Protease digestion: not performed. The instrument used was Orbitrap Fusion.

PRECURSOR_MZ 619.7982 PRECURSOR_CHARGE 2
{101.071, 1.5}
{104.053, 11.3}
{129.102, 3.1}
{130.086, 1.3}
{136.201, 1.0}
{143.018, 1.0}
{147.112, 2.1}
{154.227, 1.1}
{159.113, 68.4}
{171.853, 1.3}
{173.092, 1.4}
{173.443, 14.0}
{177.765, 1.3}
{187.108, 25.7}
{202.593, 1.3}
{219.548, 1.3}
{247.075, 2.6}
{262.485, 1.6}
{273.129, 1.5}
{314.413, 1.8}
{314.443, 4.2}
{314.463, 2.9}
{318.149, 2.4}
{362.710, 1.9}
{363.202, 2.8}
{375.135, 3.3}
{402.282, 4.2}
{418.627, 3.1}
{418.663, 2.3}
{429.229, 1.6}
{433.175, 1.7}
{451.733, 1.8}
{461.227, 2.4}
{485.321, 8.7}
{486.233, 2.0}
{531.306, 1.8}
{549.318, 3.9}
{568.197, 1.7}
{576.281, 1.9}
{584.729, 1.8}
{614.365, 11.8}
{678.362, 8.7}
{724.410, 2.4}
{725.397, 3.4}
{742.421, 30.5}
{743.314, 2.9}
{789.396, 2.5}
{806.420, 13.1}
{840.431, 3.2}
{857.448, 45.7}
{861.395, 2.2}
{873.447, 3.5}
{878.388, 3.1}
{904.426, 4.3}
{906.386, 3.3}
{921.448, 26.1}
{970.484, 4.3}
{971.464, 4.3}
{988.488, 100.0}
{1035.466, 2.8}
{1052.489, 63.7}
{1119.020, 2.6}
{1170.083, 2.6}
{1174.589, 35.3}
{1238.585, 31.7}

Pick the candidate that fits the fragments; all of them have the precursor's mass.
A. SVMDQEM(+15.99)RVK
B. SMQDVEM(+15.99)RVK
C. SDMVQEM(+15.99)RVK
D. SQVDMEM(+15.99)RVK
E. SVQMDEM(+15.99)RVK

A, namely SVMDQEM(+15.99)RVK.

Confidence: 99%
Ion assignments: 101.071 (Q immonium) | 104.053 (M immonium) | 129.102 (y1-H2O) | 130.086 (y1-NH3) | 147.112 (y1) | 159.113 (a2) | 187.108 (b2) | 247.075 (internal MD) | 318.149 (b3) | 375.135 (internal MDQ) | 402.282 (y3) | 429.229 (y7-CH4SO 2+) | 433.175 (b4) | 461.227 (y7 2+) | 485.321 (y4-CH4SO) | 531.306 (y4-H2O) | 549.318 (y4) | 576.281 (y9 2+) | 614.365 (y5-CH4SO) | 678.362 (y5) | 742.421 (y6-CH4SO) | 789.396 (y6-NH3) | 806.420 (y6) | 857.448 (y7-CH4SO) | 904.426 (y7-NH3) | 921.448 (y7) | 988.488 (y8-CH4SO) | 1035.466 (y8-NH3) | 1052.489 (y8) | 1238.585 (precursor)